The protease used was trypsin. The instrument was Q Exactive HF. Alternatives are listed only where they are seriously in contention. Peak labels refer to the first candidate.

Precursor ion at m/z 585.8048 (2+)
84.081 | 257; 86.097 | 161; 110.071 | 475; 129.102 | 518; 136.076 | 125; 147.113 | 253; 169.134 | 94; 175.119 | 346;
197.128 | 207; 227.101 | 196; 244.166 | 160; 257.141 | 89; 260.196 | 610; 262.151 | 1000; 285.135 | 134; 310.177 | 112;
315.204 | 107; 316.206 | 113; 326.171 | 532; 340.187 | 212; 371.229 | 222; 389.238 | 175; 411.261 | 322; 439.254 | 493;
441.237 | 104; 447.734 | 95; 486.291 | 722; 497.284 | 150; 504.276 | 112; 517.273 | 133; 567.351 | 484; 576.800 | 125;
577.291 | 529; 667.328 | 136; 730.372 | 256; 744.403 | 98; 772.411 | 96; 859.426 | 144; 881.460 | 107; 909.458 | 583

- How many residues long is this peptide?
  9 amino acid residues.

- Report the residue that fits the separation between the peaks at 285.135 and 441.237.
  Between the peaks lies a gap of 156.102, matching arginine (R), for which the residue mass is 156.101.

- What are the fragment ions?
  - imm(L/I), 86.097
- imm(H), 110.071
- y1, 175.119
- a2, 257.141
- y2, 262.151
- b2, 285.135
- int PEI, 340.187
- b3, 441.237
- y4, 504.276
- y8^2, 517.273
- prec-H2O^2, 576.800
- prec-NH3^2, 577.291
- b5, 667.328
- y6, 730.372
- a7, 881.460
- b7, 909.458

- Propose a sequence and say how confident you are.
  HFRPEIESR, probability 99%